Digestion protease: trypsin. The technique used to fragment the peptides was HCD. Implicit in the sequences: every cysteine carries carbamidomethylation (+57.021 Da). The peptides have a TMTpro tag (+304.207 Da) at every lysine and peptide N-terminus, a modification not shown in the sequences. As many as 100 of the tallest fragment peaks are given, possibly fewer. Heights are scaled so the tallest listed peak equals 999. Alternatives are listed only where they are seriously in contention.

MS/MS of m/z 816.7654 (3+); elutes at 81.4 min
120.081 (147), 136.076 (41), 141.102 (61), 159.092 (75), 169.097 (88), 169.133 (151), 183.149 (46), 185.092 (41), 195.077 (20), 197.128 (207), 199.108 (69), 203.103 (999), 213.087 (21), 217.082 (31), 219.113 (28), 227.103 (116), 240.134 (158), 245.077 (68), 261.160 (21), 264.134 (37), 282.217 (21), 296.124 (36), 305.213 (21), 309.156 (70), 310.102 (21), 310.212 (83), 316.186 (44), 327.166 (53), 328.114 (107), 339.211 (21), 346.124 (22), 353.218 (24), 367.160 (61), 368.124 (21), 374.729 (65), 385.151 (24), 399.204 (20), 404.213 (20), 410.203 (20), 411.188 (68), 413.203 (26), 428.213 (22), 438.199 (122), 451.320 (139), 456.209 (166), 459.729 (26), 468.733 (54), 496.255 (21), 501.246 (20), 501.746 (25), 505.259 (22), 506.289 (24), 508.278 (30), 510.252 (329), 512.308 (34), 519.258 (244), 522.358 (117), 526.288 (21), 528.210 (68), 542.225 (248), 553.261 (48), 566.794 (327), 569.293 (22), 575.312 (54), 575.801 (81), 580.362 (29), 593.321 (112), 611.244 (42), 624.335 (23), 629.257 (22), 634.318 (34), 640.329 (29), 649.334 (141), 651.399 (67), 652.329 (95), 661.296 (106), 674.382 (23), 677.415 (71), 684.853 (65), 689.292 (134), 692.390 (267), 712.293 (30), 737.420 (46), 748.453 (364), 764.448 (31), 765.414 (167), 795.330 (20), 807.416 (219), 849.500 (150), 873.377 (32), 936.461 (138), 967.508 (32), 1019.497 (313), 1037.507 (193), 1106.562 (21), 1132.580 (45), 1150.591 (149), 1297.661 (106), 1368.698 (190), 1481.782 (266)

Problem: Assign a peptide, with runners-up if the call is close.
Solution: GSGSVDETLFALPAASEPVIPS
Confidence: high
Could also be: none close

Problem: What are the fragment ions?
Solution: 120.081 -> imm F; 185.092 -> y2-H2O; 203.103 -> y2; 240.134 -> internal-PAA; 305.213 -> whole tag; 310.212 -> internal-PVI; 316.186 -> y3; 327.166 -> internal-PAAS; 328.114 -> internal-DET-H2O; 346.124 -> internal-DET; 353.218 -> internal-ALPA; 413.203 -> internal-SEPV; 456.209 -> internal-PAASE; 506.289 -> b3; 512.308 -> y5; 553.261 -> internal-PAASEP; 575.312 -> b4-H2O; 593.321 -> b4; 674.382 -> b5-H2O; 692.390 -> b5; 807.416 -> b6; 936.461 -> b7; 967.508 -> y10; 1019.497 -> b8-H2O; 1037.507 -> b8; 1132.580 -> b9-H2O; 1150.591 -> b9; 1297.661 -> b10; 1368.698 -> b11; 1481.782 -> b12

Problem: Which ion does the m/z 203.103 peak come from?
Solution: m/z: 203.103 | Ion: y2 | Description: the last 2 residues (PS), charge 1+